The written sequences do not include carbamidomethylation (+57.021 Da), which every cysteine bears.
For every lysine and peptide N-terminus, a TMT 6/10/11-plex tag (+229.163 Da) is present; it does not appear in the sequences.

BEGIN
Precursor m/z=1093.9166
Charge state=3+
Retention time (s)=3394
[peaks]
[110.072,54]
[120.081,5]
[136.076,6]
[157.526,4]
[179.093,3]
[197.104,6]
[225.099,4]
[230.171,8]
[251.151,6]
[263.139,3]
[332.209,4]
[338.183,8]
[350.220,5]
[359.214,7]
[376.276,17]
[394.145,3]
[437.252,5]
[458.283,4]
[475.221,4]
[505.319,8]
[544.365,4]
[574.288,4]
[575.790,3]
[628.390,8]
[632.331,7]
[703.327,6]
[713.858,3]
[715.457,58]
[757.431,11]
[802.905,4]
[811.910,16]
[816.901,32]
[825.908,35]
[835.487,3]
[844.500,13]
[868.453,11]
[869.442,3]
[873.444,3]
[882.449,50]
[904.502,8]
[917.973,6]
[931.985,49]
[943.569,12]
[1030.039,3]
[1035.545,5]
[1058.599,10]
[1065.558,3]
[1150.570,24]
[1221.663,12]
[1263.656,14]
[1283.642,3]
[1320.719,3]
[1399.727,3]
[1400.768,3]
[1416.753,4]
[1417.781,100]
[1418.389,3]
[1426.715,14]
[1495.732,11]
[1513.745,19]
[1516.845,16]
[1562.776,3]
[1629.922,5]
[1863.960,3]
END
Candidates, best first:
1) EVGIEFMDLYSHLVPVYDVEPLEK, probability 0.99
Modifications: only the fixed ones; Precursor error: +2.7 ppm; Share of listed intensity explained: 88%; Protein: Pre-mRNA-processing-splicing factor 8 (Prpf8, G3V6H2); Residues: 893-916; Protein's organism: Rattus norvegicus; Order not shown by the fragments: G3-I4, P21-L22
Fragment annotation:
y10 1417.78
y4 715.46
immonium H 110.07
b13 2+ 882.45
b14 2+ 931.99
b12 2+ 825.91
b12-H2O 2+ 816.90
b8 1150.57
b11 1513.75
y1 376.28
y11 1516.85
b9 1263.66
b10 1426.72
y5 844.50
y6 943.57
y8 1221.66
b11-H2O 1495.73
b5 757.43
y7 1058.60
internal-SHL 338.18
b4 628.39
whole tag 230.17
b6 904.50
y2 505.32
b1 359.21
immonium Y 136.08
internal-HL 251.15
internal-PVYDVE 703.33
internal-SH-CO 197.10
internal-HLV 350.22
y12 1629.92
immonium F 120.08
b7 1035.55
internal-SHLV 437.25
internal-PVYD 475.22
b2 458.28
internal-SH 225.10
internal-PVYDV 574.29
internal-VY 263.14
y9 1320.72
y10-NH3 1400.77
internal-FMD 394.15
b16 2+ 1030.04
b13-H2O 2+ 873.44

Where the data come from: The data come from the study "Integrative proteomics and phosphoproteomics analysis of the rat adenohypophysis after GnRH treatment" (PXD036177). Sample organism: Rattus norvegicus. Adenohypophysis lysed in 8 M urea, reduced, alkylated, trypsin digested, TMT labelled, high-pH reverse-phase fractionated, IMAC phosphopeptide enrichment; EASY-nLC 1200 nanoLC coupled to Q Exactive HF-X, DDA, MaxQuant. Conditions of this sample: material: adenohypophysis; multiplexed conditions: negative control and GnRH (gonadorelin) treated. The proteins were cleaved with trypsin. For these spectra the fragmentation method was HCD.